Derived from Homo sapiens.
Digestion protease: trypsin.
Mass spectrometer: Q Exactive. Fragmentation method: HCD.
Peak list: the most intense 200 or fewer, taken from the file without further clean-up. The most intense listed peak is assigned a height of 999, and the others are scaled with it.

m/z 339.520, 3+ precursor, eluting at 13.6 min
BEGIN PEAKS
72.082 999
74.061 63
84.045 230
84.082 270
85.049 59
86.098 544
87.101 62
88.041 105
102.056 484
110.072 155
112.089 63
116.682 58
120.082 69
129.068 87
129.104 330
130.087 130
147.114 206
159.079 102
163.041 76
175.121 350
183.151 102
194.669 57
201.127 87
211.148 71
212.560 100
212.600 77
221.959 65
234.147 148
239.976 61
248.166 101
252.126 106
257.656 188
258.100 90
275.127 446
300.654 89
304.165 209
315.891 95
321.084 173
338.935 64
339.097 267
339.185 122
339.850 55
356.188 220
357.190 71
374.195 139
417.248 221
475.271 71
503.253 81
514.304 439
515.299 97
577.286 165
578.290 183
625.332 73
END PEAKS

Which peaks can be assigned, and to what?
72.082 imm V | 84.045 imm E-H2O | 86.098 imm L/I | 87.101 imm L/I isotope | 102.056 imm E | 110.072 imm H | 112.089 imm R-NH3 | 175.121 y1+ | 183.151 int. PL-CO | 211.148 int. PL | 252.126 b4++ | 257.656 y4++ | 275.127 b2+ | 300.654 b5++ | 304.165 y2+ | 356.188 b3-H2O+ | 357.190 b3-H2O+ isotope | 374.195 b3+ | 417.248 y3+ | 514.304 y4+ | 625.332 y5-H2O+

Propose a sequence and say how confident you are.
{"HHVEPLER": 0.99}

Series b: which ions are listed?
b2, b3, b4 and b5.